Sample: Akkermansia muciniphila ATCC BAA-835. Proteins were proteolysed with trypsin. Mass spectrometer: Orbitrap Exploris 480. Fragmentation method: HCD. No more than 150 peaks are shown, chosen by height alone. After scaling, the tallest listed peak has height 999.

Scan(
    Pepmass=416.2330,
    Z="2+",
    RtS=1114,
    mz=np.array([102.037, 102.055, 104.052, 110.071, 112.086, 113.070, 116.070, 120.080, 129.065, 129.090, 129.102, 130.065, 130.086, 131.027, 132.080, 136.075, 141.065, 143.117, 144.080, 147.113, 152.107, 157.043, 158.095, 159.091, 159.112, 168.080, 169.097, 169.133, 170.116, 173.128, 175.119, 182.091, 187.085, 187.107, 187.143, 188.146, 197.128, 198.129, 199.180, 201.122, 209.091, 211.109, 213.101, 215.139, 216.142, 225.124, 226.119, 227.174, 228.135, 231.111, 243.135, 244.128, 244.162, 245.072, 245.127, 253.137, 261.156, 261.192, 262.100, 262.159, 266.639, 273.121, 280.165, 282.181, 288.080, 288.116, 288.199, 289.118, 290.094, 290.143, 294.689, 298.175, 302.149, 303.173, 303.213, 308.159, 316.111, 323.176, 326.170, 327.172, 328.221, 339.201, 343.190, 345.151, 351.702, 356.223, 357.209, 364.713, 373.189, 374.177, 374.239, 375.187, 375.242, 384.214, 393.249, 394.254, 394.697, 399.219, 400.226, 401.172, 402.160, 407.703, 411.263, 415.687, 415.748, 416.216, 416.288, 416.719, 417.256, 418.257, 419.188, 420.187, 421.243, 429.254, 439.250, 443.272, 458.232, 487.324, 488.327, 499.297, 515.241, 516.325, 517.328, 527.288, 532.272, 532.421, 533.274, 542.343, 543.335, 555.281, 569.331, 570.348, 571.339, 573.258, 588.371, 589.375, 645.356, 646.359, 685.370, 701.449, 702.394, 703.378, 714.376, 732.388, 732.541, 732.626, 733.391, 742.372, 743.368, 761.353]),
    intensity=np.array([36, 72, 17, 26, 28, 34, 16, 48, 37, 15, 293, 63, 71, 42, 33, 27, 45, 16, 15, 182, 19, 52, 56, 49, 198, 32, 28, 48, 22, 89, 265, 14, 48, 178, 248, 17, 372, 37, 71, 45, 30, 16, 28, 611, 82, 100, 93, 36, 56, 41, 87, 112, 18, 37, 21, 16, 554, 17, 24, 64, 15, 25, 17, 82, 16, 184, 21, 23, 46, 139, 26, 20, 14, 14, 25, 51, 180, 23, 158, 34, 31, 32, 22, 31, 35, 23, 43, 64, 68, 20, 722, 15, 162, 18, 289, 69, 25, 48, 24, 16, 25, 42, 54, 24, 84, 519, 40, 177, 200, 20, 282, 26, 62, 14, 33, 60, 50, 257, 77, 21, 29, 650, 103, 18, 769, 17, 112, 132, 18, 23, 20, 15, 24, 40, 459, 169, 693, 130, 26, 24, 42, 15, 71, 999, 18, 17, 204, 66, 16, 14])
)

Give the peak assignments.
102.06 imm E; 112.09 imm R-NH3; 158.10 y1-NH3; 159.11 a2; 169.10 b2-H2O; 175.12 y1; 187.11 b2; 266.64 y4++; 273.12 y2-NH3; 282.18 b3-H2O; 290.14 y2; 402.16 y3-NH3; 419.19 y3; 420.19 y3 isotope; 515.24 y4-NH3; 532.27 y4; 533.27 y4 isotope; 645.36 y5; 646.36 y5 isotope; 714.38 y6-H2O; 732.39 y6; 733.39 y6 isotope

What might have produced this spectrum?
VSILEDR
Confidence in the match: 99%
Looks chimeric with: ELTIINK, 2+, precursor 415.75. Ions: 147.11 y1; 243.14 b2; 261.16 y2; 374.24 y3; 487.32 y4; 570.35 b5; 588.37 y5